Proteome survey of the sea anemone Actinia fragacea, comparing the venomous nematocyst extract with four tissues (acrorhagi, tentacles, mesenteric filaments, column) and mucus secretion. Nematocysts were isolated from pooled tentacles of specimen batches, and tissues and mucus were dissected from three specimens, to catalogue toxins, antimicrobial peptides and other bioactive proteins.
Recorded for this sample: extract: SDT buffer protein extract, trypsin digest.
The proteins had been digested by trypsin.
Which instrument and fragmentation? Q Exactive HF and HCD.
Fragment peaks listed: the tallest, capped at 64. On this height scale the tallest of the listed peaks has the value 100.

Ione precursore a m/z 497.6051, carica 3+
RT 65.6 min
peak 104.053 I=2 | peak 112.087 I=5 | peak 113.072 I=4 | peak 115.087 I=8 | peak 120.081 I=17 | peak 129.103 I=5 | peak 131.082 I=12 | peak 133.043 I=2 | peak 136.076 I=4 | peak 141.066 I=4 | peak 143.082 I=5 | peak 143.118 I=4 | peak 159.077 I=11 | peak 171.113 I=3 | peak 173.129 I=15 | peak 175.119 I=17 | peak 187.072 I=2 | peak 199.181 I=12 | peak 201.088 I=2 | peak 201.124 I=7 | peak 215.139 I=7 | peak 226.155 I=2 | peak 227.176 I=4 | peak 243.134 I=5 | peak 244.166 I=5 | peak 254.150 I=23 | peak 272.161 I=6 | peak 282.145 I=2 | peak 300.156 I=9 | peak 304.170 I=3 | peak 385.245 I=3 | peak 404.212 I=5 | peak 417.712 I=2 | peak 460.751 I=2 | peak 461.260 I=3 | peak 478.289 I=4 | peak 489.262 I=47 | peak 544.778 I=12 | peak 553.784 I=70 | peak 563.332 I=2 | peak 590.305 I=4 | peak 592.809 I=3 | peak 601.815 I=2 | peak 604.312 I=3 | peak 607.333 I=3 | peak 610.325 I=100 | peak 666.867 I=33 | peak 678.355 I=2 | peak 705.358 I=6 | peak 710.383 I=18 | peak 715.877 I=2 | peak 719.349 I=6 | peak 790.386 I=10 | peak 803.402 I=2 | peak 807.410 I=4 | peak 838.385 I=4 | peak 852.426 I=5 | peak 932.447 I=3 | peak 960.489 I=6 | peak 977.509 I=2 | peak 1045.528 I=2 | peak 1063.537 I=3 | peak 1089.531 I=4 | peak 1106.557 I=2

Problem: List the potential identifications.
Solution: ASILEGLAEEFRR (prob. 0.99)

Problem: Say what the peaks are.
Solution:
ion	m/z
imm R-NH3	112.09
imm F	120.08
a2	131.08
b2-H2O	141.07
internal-GL-CO	143.12
b2	159.08
internal-GL	171.11
internal-SI-CO	173.13
y1	175.12
internal-EG	187.07
internal-IL-CO	199.18
internal-AE	201.09
internal-SI	201.12
internal-LE-CO	215.14
internal-IL	227.18
internal-LE	243.13
a3	244.17
b3-H2O	254.15
b3	272.16
internal-LEG-H2O	282.15
internal-LEG	300.16
y4++	304.17
b4	385.25
y6++	404.21
y7++	460.75
y3-NH3	461.26
y3	478.29
y8++	489.26
y9-H2O++	544.78
y9++	553.78
y4-NH3	590.31
y10-NH3++	601.82
y4	607.33
y10++	610.33
y11++	666.87
y12++	710.38
y5-NH3	719.35
y6-NH3	790.39
y6	807.41
y8-NH3	960.49
y8	977.51
y9-NH3	1089.53
y9	1106.56

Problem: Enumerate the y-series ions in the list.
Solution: y1, y3, y4, y6, y7, y8, y9, y10, y11 and y12.

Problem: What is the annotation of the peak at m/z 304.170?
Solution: m/z 304.170: y4++, the last 4 residues (EFRR), charge 2+.

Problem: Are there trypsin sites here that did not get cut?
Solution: 1 found, after R12.